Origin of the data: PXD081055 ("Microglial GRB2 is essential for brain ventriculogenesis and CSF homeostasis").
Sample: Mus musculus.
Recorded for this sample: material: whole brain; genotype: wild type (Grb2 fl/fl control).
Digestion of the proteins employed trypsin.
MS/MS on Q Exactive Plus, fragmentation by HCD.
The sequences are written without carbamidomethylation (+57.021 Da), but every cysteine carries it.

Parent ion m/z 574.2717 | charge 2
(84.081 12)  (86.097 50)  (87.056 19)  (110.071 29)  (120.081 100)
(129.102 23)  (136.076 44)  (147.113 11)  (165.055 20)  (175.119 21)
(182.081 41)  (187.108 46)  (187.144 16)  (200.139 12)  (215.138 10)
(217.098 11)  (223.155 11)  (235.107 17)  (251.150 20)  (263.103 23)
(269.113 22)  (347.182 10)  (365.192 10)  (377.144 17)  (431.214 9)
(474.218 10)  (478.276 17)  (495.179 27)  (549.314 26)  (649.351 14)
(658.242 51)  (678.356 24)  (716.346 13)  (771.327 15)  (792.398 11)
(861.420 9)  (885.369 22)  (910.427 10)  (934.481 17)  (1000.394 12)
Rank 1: HLNLAENSSY, confident
Modified residues: none; Formula: C49H74N14O18; Calculated mass: 1146.5306 Da; Cleavages seen: 8 of 9; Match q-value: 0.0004; From protein: Protein kinase C and casein kinase substrate in neurons protein 1 (Pacsin1, Q61644); Position in protein: 252-261; Peptide ends: one end was not made by the enzyme; Residues whose order the peaks leave open: H1-L2
Ions assigned: 86.097 [L/I immonium]; 87.056 [N immonium]; 110.071 [H immonium]; 136.076 [Y immonium]; 182.081 [y1]; 223.155 [a2]; 251.150 [b2]; 269.113 [y2]; 347.182 [b3-18]; 365.192 [b3]; 431.214 [b8-18^2]; 478.276 [b4]; 549.314 [b5]; 678.356 [b6]; 792.398 [b7]; 861.420 [b8-18]